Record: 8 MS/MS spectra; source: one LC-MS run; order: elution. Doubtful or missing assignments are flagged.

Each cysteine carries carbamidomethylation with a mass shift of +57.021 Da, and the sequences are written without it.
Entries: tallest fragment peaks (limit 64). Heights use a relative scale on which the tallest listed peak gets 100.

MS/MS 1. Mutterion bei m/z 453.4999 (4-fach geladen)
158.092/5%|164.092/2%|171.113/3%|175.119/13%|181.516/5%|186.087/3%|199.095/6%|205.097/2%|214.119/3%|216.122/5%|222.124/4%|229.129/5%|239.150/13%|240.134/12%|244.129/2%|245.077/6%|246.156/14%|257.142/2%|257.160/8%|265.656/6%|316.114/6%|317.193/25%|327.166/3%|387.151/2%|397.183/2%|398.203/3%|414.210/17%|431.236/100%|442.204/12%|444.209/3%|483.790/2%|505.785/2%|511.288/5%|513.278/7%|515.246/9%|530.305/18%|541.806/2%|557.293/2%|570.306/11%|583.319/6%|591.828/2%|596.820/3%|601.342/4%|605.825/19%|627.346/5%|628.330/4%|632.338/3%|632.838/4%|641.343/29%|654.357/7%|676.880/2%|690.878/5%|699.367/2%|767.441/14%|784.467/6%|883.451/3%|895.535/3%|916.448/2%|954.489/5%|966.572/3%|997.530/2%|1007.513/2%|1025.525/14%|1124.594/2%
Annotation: 431.236: y4; 641.343: b13++; 317.193: y3; 605.825: b12++; 530.305: y5; 414.210: y4-NH3; 767.441: b8; 246.156: y2; 175.119: y1; 239.150: b2-H2O; 240.134: b2-NH3; 570.306: b11++; 257.160: b2; 513.278: y5-NH3; 654.357: b7; 265.656: y5++; 316.114: int DEA; 245.077: int DE; 583.319: b6; 158.092: y1-NH3; 229.129: y2-NH3; 216.122: y4++; 511.288: int PTGAAL; 690.878: b14++; 601.342: y6; 632.838: b13-H2O++ isotope; 327.166: int QPT; 398.203: int PTGAA; 186.087: int NA; 444.209: int KDEA; 895.535: b9; 214.119: int VN; 596.820: b12-H2O++; 171.113: int AV; 632.338: b13-H2O++; 505.785: b10++; 387.151: int DEAA; 257.142: y5-NH3++; 244.129: int KD; 916.448: y9
Peptide: KQPTGAALKDEAAVNAAR
Estimated confidence: confident, 99%
Elemental formula: C76H131N25O26; Source protein: Uncharacterized protein (CHLRE_02g108450v5, A8I3Q0); Location: 16-33; Residues whose order the peaks leave open: K1-Q2, P3-A6

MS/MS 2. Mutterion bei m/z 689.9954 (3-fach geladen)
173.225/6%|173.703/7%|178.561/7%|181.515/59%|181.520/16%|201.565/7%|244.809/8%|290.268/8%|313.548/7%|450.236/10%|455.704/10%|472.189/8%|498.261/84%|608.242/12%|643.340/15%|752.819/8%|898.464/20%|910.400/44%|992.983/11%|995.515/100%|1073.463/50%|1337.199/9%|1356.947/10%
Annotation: 995.515: y11; 498.261: y11++; 1073.463: b11; 910.400: b10; 898.464: y10; 643.340: y7; 608.242: b7-H2O; 455.704: b10++; 450.236: int PPASP
Peptide: HAADGSSVQGYPPASPSGGTPK
Estimated confidence: possible, 60%
Not ruled out: anything else [possible, 40%]

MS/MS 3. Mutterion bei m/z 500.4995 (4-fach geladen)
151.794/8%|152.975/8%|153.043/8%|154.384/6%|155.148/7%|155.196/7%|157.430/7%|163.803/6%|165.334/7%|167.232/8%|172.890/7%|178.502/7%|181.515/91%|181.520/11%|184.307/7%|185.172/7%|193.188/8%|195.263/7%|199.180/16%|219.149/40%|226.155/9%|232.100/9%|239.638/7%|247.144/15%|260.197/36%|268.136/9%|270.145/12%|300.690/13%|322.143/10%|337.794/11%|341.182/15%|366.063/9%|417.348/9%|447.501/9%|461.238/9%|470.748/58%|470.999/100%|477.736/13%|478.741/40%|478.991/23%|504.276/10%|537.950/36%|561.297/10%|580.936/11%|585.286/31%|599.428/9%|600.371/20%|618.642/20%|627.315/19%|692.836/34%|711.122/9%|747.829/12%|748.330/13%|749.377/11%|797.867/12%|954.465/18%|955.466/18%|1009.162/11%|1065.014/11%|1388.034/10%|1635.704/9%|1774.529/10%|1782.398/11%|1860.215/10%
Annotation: 219.149: a2; 260.197: y2; 600.371: y5; 955.466: y9-NH3; 247.144: b2; 300.690: y5++
Peptide: FVEVHGGTAEADADPKDIK
Estimated confidence: possible, 60%
Not ruled out: anything else [possible, 40%]

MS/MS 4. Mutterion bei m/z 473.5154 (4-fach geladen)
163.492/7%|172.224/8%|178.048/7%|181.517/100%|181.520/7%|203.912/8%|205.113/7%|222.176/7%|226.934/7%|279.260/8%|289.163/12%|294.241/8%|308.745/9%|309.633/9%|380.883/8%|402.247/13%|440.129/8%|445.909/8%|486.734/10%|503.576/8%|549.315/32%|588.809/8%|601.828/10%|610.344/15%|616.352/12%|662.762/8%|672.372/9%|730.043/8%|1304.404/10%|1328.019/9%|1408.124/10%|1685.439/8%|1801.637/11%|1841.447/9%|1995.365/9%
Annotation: 549.315: y4; 610.344: y10++; 402.247: y3; 289.163: y2; 601.828: y10-NH3++; 672.372: b7
Peptide: KTGVTGQTLKEAQFINR
Estimated confidence: probable, 90%
Elemental formula: C82H139N25O26; Residues whose order the peaks leave open: K1-Q7, T8-Q13, N16-R17

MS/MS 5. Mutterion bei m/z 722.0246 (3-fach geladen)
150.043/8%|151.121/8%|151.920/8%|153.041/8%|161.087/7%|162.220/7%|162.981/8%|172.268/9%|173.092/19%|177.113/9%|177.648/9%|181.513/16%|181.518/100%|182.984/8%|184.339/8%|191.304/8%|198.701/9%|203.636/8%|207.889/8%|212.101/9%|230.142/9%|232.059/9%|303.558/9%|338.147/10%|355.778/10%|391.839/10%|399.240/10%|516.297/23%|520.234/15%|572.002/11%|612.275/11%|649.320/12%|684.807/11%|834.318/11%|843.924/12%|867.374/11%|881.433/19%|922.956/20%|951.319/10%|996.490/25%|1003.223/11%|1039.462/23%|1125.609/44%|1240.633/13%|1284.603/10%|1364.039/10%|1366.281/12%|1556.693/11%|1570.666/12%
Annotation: 1125.609: y11; 996.490: y19++; 516.297: y4; 1039.462: b10; 922.956: y18++; 173.092: b2; 520.234: b10++; 1240.633: y12; 843.924: y16++; 612.275: b12++; 399.240: y7++
Peptide: TAFSAATHHDPSSGPLAPIMR
Estimated confidence: probable, 90%
Elemental formula: C94H146N28O29S; Source protein: ADP-ribosylglycohydrolase (CHLRE_16g674700v5, A0A2K3CVH3); Location: 115-135; Residues whose order the peaks leave open: T1-A2, S4-A5, A6-H9, P11-S12, S13-G14, P15-A17, P18-R21

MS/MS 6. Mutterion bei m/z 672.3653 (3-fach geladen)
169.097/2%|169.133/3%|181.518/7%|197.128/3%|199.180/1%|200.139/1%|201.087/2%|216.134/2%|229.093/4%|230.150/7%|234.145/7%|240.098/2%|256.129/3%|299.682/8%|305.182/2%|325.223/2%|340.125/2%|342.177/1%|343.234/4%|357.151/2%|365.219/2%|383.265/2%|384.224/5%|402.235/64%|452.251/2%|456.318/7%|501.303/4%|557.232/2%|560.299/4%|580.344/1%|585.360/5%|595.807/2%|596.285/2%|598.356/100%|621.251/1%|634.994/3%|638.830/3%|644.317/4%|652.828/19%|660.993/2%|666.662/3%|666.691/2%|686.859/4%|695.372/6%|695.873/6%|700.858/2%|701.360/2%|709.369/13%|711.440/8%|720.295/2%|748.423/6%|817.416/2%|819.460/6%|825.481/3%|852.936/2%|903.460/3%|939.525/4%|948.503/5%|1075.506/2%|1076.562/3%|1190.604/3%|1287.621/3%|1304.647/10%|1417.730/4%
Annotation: 598.356: y6; 402.235: y4; 652.828: b11++; 709.369: b12++; 1304.647: b11; 711.440: y7; 299.682: y6++; 234.145: y2; 456.318: b4; 230.150: b2; 748.423: b6; 819.460: b7; 948.503: b8; 585.360: b5; 384.224: y4-H2O; 939.525: y9; 1417.730: b12; 343.234: b3; 501.303: y5; 229.093: int NN; 644.317: b11-NH3++; 1076.562: b9; 256.129: int PAS; 169.133: int PV-CO; 825.481: y8; 1190.604: b10; 197.128: int PV; 1287.621: b11-NH3; 201.087: int AE; 701.360: b12-NH3++ isotope; 666.691: prec-NH3+++; 365.219: int PVPA; 216.134: y2-H2O; 305.182: y3; 700.858: b12-NH3++; 325.223: b3-H2O; 595.807: b10++; 357.151: int QNN; 452.251: int PVPAS; 169.097: int PA; 342.177: int NNI; 580.344: y6-H2O
Peptide: TKLIEYAEQNNIPVPASK
Estimated confidence: confident, 99%
Elemental formula: C90H147N23O29; Source protein: argininosuccinate synthase (CHLRE_09g416050v5, A8J506); Location: 191-208; Residues whose order the peaks leave open: T1-K2, S17-K18

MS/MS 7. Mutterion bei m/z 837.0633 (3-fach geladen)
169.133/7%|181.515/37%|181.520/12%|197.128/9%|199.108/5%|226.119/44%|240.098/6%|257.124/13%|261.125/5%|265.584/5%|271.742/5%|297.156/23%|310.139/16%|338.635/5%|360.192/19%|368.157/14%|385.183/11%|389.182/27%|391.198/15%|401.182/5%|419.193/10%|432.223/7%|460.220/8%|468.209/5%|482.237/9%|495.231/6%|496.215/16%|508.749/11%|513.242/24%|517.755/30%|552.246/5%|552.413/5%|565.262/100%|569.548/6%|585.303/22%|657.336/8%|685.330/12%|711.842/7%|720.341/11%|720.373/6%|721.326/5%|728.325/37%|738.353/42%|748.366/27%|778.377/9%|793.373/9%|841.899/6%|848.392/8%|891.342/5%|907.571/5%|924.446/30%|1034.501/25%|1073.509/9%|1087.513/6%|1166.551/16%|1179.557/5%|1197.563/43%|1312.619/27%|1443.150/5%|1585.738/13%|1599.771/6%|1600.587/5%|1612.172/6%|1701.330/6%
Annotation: 565.262: y5; 226.119: int QP; 1197.563: b10; 738.353: b6; 728.325: y6; 924.446: y8; 748.366: int PQYPVY; 389.182: int YPQ; 1312.619: y11; 1034.501: b9; 513.242: b4; 297.156: int PQA; 585.303: int PQYPV; 360.192: int YPV; 496.215: b4-NH3; 310.139: y2; 368.157: b3-NH3; 257.124: b2; 1585.738: b13; 685.330: int PQPQAY; 385.183: b3; 720.341: b6-H2O; 419.193: int YPTG; 197.128: int PV; 482.237: int QQQP; 460.220: int PQAY; 169.133: int PV-CO; 495.231: b4-H2O; 240.098: b2-NH3; 1087.513: y9; 552.246: int YPQY; 1179.557: b10-H2O; 721.326: b6-NH3; 468.209: y4; 199.108: int PT; 261.125: int YP
Peptide: QQQQPQPQAYPQYPVYPTGYQ
Estimated confidence: confident, 99%
Elemental formula: C115H161N29O35; Source protein: Kringle domain-containing protein (CHLRE_05g240900v5, A0A2K3DT71); Location: 1190-1210; Residues whose order the peaks leave open: P5-Q6, P7-A9, P11-Q12, P14-V15, T18-G19, Y20-Q21

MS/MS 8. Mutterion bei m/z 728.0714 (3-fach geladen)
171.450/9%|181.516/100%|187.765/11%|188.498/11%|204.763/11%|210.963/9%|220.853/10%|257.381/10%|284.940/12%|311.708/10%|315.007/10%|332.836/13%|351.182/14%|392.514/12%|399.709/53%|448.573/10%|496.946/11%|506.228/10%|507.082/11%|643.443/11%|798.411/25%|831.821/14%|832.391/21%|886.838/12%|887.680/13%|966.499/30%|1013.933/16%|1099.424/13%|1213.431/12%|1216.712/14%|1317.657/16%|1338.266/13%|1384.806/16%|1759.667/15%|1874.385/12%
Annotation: 399.709: y8++; 966.499: y10; 798.411: y8; 1384.806: b13; 351.182: y7++; 1216.712: b11
Peptide: AFAVNLLKPYVPAPPTDAAAR
Estimated confidence: possible, 60%
Not ruled out: anything else [possible, 40%]

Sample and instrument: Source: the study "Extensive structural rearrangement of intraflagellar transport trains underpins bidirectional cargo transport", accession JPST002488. The biological material was derived from Chlamydomonas reinhardtii. Sample details: strain: CC-4422 (dhc1b-3, mt+); genotype: dhc1b-3 temperature-sensitive dynein-2 heavy chain mutant; material: cilia; treatment: 34 °C for 10 hours, in situ DSSO cross-linking; medium: Tris-acetate-phosphate (TAP); extract: DSSO cross-linked peptides, size exclusion chromatography fraction; fraction: SEC C4. The proteins were cleaved with trypsin. Spectra were acquired on Orbitrap Eclipse.